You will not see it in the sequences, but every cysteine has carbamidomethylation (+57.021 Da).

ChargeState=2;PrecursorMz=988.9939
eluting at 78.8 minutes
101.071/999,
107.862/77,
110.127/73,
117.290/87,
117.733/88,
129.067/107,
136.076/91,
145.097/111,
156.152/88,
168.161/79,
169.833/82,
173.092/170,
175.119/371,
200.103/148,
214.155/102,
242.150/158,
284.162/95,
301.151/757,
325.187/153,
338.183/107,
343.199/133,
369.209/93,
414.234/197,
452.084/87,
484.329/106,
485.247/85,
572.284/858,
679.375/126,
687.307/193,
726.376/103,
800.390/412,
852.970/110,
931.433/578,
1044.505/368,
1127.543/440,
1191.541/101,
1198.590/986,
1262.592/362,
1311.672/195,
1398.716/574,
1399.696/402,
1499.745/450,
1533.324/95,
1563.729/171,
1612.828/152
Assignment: TAQLTSLAM[Oxidation]LMLDSFYR, 0.99
Modified residues: oxidation on M9 | Elemental formula: C87H141N21O27S2 | Monoisotopic mass: 1975.9747 Da | Precursor mass error: -0.7 ppm | Intensity explained: 74% | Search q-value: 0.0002 | Protein match: Myotubularin (MTM1, Q13496) | Location: 382-398 | Organism: Homo sapiens | Precursor neutral mass: 1975.973 Da | Order taken from the database: T1-A2, T5-L7
Fragment assignments:
* 101.07 = Imm-Q
* 136.08 = Imm-Y
* 145.10 = a2
* 173.09 = b2
* 175.12 = y1
* 200.10 = int(AQ)
* 214.16 = int(QL-CO)
* 242.15 = int(QL)
* 301.15 = b3
* 325.19 = int(QLT-H2O)
* 338.18 = y2
* 343.20 = int(QLT)
* 414.23 = b4
* 485.25 = y3
* 572.28 = y4
* 687.31 = y5
* 800.39 = y6
* 931.43 = y7
* 1044.51 = y8
* 1191.54 = y9
* 1198.59 = y10-CH4SO
* 1262.59 = y10
* 1311.67 = y11-CH4SO
* 1398.72 = y12-CH4SO
* 1563.73 = y13

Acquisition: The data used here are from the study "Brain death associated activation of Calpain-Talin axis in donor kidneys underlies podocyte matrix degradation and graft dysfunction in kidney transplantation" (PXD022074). The sample analysed here came from Homo sapiens. Recorded for this sample: run type: fraction series; material: kidney cortex biopsy, pooled; fraction: gel slice 11. Protein cleavage by trypsin. Tandem mass spectra were obtained on Q Exactive HF.